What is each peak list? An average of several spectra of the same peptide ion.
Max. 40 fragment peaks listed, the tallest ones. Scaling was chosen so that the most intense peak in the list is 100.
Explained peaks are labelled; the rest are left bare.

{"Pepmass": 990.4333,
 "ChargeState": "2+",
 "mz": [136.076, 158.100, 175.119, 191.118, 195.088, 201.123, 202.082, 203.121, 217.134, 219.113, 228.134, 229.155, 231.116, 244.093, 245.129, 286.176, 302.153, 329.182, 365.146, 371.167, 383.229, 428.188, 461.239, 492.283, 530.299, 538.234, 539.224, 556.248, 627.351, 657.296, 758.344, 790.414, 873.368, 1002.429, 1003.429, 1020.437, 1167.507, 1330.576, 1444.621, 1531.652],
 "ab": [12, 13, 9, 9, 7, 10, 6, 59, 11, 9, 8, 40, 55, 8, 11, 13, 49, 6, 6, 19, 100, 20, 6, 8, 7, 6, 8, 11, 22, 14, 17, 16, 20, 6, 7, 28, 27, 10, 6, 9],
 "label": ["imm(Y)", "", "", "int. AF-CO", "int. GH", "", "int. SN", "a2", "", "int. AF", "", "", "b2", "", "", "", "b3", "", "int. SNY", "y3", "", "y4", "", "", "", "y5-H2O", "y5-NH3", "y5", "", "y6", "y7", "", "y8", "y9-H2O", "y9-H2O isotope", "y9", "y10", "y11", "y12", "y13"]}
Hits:
#1 MVAFSNYFFDTTQGHSQ, 0.99
Theoretical neutral mass: 1978.8520 Da
Explained intensity: 59%
Bond coverage: 13 of 16
Order not fixed by the main ion series: M1-V2, H15-Q17

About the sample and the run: The sample is from Escherichia coli. The spectra were recorded with HCD fragmentation.